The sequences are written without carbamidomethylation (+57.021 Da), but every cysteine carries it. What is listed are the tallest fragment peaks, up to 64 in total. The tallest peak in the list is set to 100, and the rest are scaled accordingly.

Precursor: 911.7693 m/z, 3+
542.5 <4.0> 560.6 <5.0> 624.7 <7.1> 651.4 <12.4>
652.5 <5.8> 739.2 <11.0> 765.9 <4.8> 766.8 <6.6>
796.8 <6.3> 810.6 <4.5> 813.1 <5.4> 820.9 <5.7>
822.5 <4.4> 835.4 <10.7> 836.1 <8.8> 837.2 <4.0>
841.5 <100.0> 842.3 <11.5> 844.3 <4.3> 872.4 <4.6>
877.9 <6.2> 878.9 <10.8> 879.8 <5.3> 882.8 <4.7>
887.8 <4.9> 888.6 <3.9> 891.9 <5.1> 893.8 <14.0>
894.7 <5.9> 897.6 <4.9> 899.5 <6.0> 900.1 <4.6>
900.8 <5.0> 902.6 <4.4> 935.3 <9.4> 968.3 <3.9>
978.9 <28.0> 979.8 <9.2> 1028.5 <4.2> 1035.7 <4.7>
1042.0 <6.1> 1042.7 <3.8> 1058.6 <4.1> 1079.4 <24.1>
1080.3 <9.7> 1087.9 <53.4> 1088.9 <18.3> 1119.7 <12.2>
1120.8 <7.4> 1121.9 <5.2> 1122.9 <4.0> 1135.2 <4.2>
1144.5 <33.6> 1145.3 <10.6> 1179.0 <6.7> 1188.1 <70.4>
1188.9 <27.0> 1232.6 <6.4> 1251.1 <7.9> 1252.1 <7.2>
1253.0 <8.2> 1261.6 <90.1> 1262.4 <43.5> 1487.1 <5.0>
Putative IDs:
1. VLFSIW(+31.99)SNYDTQKPEEIPEDYK	90%
Elemental formula: C125H181N27O42
Precursor neutral mass: 2732.286 Da
Order not fixed by the main ion series: V1-L2, F3-S4, N8-Y9, T11-Q12, P14-E15, E16-I17, P18-K22
Assignments: 542.5: b5-H2O, 560.6: b5, 651.4: y5, 652.5: y5 isotope, 739.2: y12++, 796.8: y13++, 835.4: y20-H2O+++, 841.5: y20+++, 893.8: y7, 894.7: y7 isotope, 935.3: y15++, 978.9: y16++, 1087.9: y17++, 1119.7: y9, 1120.8: y9 isotope, 1144.5: y18++, 1487.1: b12

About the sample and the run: Origin (species): Selaginella moellendorffii. Conditions of this sample: run type: fraction series; material: green tissue; extract: native protein extract, size exclusion chromatography; fraction: SEC fraction 30. Peptides were generated by digestion with trypsin. The data come from Orbitrap Fusion Lumos. Low-resolution MS/MS; allow 0.5 m/z on fragment masses.